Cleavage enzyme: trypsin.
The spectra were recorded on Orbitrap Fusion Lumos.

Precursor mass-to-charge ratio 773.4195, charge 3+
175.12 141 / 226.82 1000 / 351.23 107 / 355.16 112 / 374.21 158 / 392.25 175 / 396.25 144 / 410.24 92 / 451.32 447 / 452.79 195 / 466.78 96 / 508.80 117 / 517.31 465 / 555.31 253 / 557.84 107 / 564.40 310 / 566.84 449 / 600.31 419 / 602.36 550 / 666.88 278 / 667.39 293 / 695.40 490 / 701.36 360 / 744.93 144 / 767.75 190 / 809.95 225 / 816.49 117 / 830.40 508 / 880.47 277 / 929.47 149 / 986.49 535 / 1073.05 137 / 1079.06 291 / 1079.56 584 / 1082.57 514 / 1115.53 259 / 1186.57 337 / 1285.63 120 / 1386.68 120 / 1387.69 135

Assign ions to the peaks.
175.12 y1 +R
374.21 y3 +QA
600.31 y5 +PE
701.36 y6 +T
830.40 y7 +E
929.47 y8 +V
986.49 y9 +G
1115.53 y10 +E
1186.57 y11 +A
1285.63 y12 +V
1386.68 y13 +T
410.24 b4++
466.78 b5++ +L
517.31 b6++ +T
566.84 b7++ +V
602.36 b8++ +A
666.88 b9++ +E
695.40 b10++ +G
744.93 b11++ +V
557.84 b7-H2O++
767.75 p-NH3+++
355.16 internal PEQ
667.39 b9++ M+1

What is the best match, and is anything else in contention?
[TMTpro]-RLNMLTVAEGVETPEQAR
Reliability: almost certain
Runners-up: -

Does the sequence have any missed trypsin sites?
It contains 1, located after R1.